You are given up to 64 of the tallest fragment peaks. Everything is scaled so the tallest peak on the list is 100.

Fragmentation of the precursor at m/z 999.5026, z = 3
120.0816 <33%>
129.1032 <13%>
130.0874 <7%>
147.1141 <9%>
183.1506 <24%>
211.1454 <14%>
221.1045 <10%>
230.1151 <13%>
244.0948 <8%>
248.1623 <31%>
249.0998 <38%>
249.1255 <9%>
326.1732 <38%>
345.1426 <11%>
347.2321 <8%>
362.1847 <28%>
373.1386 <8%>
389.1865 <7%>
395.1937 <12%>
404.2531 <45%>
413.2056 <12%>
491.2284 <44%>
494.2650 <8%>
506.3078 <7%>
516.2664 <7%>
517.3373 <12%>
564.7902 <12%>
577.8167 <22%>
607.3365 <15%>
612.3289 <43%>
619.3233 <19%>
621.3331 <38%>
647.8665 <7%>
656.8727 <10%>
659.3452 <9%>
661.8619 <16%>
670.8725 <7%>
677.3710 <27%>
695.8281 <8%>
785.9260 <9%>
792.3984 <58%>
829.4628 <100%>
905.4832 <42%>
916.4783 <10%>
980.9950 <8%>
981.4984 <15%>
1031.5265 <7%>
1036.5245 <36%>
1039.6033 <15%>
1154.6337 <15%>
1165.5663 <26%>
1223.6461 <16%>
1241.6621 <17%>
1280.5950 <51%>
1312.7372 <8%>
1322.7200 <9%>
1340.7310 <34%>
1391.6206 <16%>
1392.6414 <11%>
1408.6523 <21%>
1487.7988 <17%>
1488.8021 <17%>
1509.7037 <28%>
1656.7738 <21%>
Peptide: [-18.0106]-EHLEKPIPIDSVFTQDEMIDC[+57.0215]IGVTK (very weak, 30%)
Neutral mass: 2995.486 Da
Explained peaks: 120.0816 -> immonium F, 129.1032 -> y1-H2O, 130.0874 -> y1-NH3, 147.1141 -> y1, 183.1506 -> int. PI-CO, 211.1454 -> int. PI, 221.1045 -> a2, 230.1151 -> int. TQ, 244.0948 -> int. QD, 248.1623 -> y2, 249.0998 -> b2, 249.1255 -> int. FT, 326.1732 -> int. PID, 345.1426 -> int. TQD, 347.2321 -> y3, 362.1847 -> b3, 373.1386 -> int. QDE, 404.2531 -> y4, 413.2056 -> int. PIDS, 491.2284 -> b4, 517.3373 -> y5, 577.8167 -> b10(2+), 612.3289 -> b11-H2O(2+), 619.3233 -> b5, 621.3331 -> b11(2+), 659.3452 -> int. PIDSVF, 661.8619 -> b12-H2O(2+), 670.8725 -> b12(2+), 677.3710 -> y6, 695.8281 -> y12-H2O(2+), 785.9260 -> b14-H2O(2+), 792.3984 -> y7, 829.4628 -> b7, 905.4832 -> y8, 916.4783 -> b16(2+), 980.9950 -> b17(2+), 981.4984 -> b17(2+)+i, 1036.5245 -> y9, 1039.6033 -> b9, 1154.6337 -> b10, 1165.5663 -> y10, 1223.6461 -> b11-H2O, 1241.6621 -> b11, 1280.5950 -> y11, 1312.7372 -> a12, 1322.7200 -> b12-H2O, 1340.7310 -> b12, 1391.6206 -> y12-NH3, 1408.6523 -> y12, 1487.7988 -> b13, 1488.8021 -> b13+i, 1509.7037 -> y13, 1656.7738 -> y14

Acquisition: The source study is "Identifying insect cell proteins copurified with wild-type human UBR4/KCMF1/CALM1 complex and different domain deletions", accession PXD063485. Species: Trichoplusia ni. Sample details: strain: High Five cells; material: purified recombinant human UBR4/KCMF1/CALM1 complex with copurified insect proteins; extract: HisTrap affinity and size-exclusion purification. Digestion of the proteins employed trypsin. Acquisition: HCD on Orbitrap Exploris 480.